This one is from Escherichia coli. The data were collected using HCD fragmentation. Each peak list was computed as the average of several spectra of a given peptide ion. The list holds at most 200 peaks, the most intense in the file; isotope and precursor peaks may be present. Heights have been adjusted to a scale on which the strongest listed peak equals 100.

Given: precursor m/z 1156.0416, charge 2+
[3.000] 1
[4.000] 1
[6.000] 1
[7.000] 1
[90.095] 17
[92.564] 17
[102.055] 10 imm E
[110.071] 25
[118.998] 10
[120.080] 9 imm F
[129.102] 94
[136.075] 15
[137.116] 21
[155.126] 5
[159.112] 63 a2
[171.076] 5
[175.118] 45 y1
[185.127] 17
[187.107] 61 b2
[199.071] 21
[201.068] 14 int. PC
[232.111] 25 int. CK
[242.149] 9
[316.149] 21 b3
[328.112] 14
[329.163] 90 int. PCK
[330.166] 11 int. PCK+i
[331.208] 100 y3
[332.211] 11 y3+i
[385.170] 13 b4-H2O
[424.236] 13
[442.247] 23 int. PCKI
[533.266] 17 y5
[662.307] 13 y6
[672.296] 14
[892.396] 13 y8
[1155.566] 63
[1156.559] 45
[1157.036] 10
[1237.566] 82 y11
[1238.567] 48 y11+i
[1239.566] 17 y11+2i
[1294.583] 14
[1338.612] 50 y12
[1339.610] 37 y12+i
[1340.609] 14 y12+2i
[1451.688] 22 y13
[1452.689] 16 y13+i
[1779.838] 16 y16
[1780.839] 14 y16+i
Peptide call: SVESEPCKITPTFTEESDGVR, 99%
Modified residues: none | Formula: C97H155N25O38S | Explained intensity: 67% | Backbone bonds with an ion: 11 of 20 | Source protein: UPF0381 protein YfcZ (yfcZ, P0AD33) | Location: 53-73 | Taxon: Escherichia coli | Stretches of unproven order: S1-V2, S4-E5, P6-K8, P11-F13, T14-E15, S17-D18, G19-V20